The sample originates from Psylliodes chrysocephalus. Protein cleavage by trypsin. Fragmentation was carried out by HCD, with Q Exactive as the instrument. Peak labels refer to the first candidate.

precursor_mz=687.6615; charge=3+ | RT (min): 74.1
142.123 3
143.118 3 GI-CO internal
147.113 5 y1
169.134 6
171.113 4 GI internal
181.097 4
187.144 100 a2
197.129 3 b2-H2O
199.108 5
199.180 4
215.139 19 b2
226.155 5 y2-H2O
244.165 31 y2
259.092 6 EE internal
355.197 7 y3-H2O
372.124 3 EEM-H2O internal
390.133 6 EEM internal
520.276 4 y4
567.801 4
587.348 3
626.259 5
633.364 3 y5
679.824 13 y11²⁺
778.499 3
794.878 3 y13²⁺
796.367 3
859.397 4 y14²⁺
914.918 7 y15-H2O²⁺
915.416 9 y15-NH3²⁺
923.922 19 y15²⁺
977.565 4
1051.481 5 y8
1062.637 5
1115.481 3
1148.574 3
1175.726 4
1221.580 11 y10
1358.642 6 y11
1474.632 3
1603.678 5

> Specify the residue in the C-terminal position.
Lysine (K).

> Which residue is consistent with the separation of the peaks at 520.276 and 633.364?
Measured gap 113.088 versus residue mass 113.084: a match to leucine or isoleucine (L/I).

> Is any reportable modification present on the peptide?
Yes. Mods: carbamidomethylation on C10.

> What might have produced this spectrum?
TIEEMVHGIC[+57.0215]EELFEPK (0.99)

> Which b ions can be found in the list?
b2.

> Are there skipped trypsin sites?
No.

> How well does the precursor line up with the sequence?
The calculated m/z comes out at 687.6604, for an error of +1.6 ppm.